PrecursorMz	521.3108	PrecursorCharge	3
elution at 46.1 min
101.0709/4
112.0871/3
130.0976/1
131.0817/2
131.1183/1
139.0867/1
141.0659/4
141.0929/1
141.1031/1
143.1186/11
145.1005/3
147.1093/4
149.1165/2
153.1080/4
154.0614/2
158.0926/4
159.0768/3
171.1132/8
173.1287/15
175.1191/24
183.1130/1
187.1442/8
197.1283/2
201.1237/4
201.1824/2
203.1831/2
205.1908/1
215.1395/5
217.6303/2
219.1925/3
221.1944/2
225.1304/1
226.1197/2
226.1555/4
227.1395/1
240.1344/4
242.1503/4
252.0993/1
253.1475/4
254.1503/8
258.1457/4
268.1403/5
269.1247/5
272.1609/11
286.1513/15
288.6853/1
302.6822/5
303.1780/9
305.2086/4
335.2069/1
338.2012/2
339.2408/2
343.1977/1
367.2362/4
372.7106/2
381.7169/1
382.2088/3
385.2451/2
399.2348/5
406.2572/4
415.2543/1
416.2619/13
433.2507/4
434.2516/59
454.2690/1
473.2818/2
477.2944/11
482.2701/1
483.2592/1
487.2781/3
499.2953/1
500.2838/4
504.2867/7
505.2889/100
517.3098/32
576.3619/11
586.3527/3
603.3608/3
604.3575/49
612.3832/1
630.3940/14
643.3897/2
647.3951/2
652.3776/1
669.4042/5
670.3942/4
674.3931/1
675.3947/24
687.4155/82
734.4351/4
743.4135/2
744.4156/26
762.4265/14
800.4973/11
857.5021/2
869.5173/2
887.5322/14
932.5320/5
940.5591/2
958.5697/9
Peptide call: [iTRAQ8plex]-EAVASLGLTLQR
Posterior probability: 99%
Formula: C61[13C]7H120N19[15N]O21
Share of listed intensity explained: 86%
Bond coverage: 11 of 11
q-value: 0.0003
Observed mass: 1560.911 Da
Order not fixed by the main ion series: none
Assignments: 505.2889 (b2), 687.4155 (y6), 434.2516 (b1), 604.3575 (b3), 517.3098 (y4), 744.4156 (b5-H2O), 675.3947 (b4), 175.1191 (y1), 286.1513 (y2-NH3), 173.1287 (SL-CO internal), 630.3940 (y5), 887.5322 (y8), 762.4265 (b5), 416.2619 (y3), 576.3619 (a3), 477.2944 (a2), 800.4973 (y7), 143.1186 (AV-CO internal), 272.1609 (ASL internal), 303.1780 (y2), 958.5697 (y9), 171.1132 (AV internal), 187.1442 (LT-CO internal), 254.1503 (ASL-H2O internal), 932.5320 (b7), 669.4042 (y6-H2O), 215.1395 (LT internal), 399.2348 (y3-NH3), 101.0709 (Q immonium), 240.1344 (VAS-H2O internal), 242.1503 (LQ internal), 158.0926 (y1-NH3), 670.3942 (y6-NH3), 141.0659 (AS-H2O internal), 258.1457 (VAS internal), 734.4351 (a5), 201.1237 (SL internal), 406.2572 (a1), 500.2838 (y4-NH3), 159.0768 (AS internal), 112.0871 (R-NH3 immonium), 586.3527 (b3-H2O), 487.2781 (b2-H2O), 869.5173 (y8-H2O), 385.2451 (LGLT internal), 940.5591 (y9-H2O), 131.0817 (AS-CO internal), 197.1283 (LT-H2O internal), 857.5021 (b6-H2O), 499.2953 (y4-H2O), 335.2069 (y6-H2O++), 343.1977 (TLQ internal), 183.1130 (SL-H2O internal), 612.3832 (y5-H2O)

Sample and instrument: The biological source of the sample is Capra hircus. Enzymatic digestion was performed using trypsin. Recorded on Q Exactive HF.